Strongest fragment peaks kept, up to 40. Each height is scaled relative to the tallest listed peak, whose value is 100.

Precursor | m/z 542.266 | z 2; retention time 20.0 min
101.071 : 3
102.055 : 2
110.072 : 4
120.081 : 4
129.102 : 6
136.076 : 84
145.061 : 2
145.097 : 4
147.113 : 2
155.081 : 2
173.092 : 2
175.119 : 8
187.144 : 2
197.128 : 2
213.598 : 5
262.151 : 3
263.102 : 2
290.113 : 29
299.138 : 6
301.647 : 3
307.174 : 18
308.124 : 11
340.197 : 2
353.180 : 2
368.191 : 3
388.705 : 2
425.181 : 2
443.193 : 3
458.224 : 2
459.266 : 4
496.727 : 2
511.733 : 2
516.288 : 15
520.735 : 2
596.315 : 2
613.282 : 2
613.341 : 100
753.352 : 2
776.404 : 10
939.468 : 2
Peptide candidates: {"GSYYPGGGVAR": 0.99}
Elemental formula: C48H70N14O15
Cleavages seen: 6 of 10
Measured neutral mass: 1082.517 Da
Labelled peaks:
175.119,y1 +R
459.266,y5
516.288,y6 +G
613.341,y7 +P
307.174,y7++
776.404,y8 +Y
388.705,y8++
939.468,y9 +Y
145.061,b2 +GS
308.124,b3 +Y
596.315,y7-NH3
290.113,b3-H2O
155.081,int PG
368.191,int PGGGV
136.076,immonium Y

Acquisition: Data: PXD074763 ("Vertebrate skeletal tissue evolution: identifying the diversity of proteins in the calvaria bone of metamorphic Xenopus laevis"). Source organism: Xenopus laevis. Sample conditions: material: calvaria bone (frontoparietal); time: stage NF60 (metamorphic tadpole). Cleavage enzyme: trypsin. Note that the data were acquired on Q Exactive HF-X with HCD fragmentation.